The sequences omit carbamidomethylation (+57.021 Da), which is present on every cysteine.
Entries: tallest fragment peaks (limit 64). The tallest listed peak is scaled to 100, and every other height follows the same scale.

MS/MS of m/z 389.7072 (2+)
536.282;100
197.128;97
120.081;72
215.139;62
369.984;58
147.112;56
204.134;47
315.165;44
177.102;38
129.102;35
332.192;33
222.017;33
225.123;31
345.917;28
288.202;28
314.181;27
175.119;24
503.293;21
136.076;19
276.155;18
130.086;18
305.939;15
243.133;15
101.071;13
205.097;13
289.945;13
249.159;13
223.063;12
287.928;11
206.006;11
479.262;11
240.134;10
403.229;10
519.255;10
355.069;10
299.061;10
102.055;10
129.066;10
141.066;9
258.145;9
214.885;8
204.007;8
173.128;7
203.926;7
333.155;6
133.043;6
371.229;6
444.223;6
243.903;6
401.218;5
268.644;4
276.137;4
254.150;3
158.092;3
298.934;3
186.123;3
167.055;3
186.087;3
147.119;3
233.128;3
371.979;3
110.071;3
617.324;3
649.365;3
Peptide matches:
1. ELGFQGK, high
PTMs: none
Formula: C35H55N9O11
Bonds covered: 6 of 6
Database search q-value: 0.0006
Taxon: Mus musculus
Order not fixed by the main ion series: none
Annotated peaks: imm Q at 101.071, a1+ at 102.055, imm F at 120.081, y1-H2O+ at 129.102, y1-NH3+ at 130.086, y1+ at 147.112, internal QG-CO at 158.092, internal GF-CO at 177.102, internal QG at 186.087, y2-H2O+ at 186.123, y2+ at 204.134, internal GF at 205.097, a2+ at 215.139, b2-H2O+ at 225.123, y4++ at 240.134, b2+ at 243.133, y5++ at 268.644, y3-H2O+ at 314.181, y3-NH3+ at 315.165, y3+ at 332.192, internal GFQ at 333.155, y4+ at 479.262, y5-NH3+ at 519.255, y5+ at 536.282, y6+ at 649.365

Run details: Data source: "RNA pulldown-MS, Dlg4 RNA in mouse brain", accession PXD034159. The sample derives from Mus musculus. Sample conditions: material: brain lysate; extract: RNA pulldown eluate (biotin elution). Digestion protease: trypsin. Acquired on Q Exactive HF.